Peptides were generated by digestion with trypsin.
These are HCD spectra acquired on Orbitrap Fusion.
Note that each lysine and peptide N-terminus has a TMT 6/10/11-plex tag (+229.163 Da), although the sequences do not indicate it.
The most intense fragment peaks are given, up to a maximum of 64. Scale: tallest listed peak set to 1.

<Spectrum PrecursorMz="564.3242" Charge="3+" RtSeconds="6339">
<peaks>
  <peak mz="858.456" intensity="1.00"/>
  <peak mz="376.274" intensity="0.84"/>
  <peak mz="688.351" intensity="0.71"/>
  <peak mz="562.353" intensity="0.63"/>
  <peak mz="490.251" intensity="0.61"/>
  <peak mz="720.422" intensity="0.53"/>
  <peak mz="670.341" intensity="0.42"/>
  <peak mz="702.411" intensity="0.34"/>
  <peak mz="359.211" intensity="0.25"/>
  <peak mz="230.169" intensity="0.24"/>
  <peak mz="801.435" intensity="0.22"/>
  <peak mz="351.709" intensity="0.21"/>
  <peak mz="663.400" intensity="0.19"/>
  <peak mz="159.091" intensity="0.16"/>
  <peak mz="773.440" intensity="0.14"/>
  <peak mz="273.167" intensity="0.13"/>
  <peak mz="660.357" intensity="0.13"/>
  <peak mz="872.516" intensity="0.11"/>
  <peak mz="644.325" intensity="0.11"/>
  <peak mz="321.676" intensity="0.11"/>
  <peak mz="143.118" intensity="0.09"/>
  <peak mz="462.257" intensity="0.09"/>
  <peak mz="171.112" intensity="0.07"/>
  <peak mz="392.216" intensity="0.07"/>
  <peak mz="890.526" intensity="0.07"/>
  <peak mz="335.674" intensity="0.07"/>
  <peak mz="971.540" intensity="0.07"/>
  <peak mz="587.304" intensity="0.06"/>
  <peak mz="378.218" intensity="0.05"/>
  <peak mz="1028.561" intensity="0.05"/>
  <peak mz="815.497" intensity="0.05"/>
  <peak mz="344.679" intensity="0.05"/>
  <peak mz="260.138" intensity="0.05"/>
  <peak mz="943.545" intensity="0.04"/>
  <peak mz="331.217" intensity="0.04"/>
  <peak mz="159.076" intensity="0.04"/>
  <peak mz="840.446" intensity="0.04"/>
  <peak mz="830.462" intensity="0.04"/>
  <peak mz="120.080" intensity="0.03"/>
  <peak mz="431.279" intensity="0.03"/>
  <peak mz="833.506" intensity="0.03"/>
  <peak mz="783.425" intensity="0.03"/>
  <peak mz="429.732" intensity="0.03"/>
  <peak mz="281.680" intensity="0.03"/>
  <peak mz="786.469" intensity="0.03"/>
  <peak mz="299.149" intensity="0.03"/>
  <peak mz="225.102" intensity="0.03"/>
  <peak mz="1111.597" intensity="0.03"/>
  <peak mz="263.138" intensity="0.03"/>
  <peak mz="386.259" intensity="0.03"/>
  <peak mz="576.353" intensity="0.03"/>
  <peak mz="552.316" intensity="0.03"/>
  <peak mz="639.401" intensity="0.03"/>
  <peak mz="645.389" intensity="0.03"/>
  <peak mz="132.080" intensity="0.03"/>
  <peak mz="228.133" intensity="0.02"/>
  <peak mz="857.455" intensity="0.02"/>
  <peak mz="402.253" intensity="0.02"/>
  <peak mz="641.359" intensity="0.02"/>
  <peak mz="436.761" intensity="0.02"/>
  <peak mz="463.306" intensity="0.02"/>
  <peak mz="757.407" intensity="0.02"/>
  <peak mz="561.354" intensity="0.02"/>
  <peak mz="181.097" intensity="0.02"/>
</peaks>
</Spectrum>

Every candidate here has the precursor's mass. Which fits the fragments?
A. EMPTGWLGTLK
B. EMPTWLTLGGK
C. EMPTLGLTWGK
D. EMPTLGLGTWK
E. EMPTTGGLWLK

It is D, EMPTLGLGTWK. Matched b and y ions stand at 5 for A, 5 for B, 11 for C, 15 for D and 5 for E.

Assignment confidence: very high
Annotated peaks: 376.27 -> y1 +K, 562.35 -> y2 +W, 281.68 -> y2^2+, 663.40 -> y3 +T, 720.42 -> y4 +G, 833.51 -> y5 +L, 890.53 -> y6 +G, 359.21 -> b1 +E, 490.25 -> b2 +M, 587.30 -> b3 +P, 688.35 -> b4 +T, 801.44 -> b5 +L, 858.46 -> b6 +G, 971.54 -> b7 +L, 1028.56 -> b8 +G, 273.17 -> y2-17^2+, 645.39 -> y3-18, 702.41 -> y4-18, 351.71 -> y4-18^2+, 815.50 -> y5-18, 872.52 -> y6-18, 436.76 -> y6-18^2+, 670.34 -> b4-18, 783.43 -> b5-18, 840.45 -> b6-18, 1111.60 -> b9-18, 331.22 -> a1, 462.26 -> a2, 660.36 -> a4, 773.44 -> a5, 830.46 -> a6, 943.55 -> a7, 143.12 -> internal LG-28, 159.08 -> internal GT, 171.11 -> internal LG, 228.13 -> internal GLG, 159.09 -> imm(W), 230.17 -> tag ion